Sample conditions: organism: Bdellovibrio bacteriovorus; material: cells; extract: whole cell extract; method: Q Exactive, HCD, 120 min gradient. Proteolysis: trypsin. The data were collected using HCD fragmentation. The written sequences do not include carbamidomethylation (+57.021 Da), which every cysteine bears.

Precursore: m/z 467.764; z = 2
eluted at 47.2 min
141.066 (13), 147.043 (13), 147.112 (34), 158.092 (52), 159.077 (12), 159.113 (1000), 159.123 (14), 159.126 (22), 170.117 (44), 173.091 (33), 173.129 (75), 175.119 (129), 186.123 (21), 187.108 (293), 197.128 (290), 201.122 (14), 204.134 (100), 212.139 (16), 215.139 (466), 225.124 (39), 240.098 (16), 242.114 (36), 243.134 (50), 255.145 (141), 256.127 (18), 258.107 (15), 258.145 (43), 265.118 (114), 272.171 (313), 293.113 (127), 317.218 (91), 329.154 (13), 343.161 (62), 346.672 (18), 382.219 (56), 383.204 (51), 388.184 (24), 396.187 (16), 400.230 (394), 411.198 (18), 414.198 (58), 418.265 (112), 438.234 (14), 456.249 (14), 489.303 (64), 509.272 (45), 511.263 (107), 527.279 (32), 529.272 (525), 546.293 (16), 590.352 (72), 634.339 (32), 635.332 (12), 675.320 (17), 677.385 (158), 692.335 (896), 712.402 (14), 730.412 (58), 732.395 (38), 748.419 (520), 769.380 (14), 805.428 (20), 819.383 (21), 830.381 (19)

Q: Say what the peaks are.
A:
  147.112 y1 +K
  204.134 y2 +G
  317.218 y3 +L
  418.265 y4 +T
  489.303 y5 +A
  590.352 y6 +T
  677.385 y7 +S
  748.419 y8 +A
  187.108 b2 +SV
  258.145 b3 +A
  186.123 y2-H2O
  730.412 y8-H2O
  159.113 a2

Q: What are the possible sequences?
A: SVASTATLGK [very high]

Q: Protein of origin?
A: Uncharacterized protein (Bd2530, Q6MK80, Bdellovibrio bacteriovorus), residues 125 to 134.

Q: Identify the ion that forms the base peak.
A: The signal at m/z 159.113 corresponds to a2, namely the first 2 residues (SV), charge 1+, minus CO.

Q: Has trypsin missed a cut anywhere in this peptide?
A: No, none.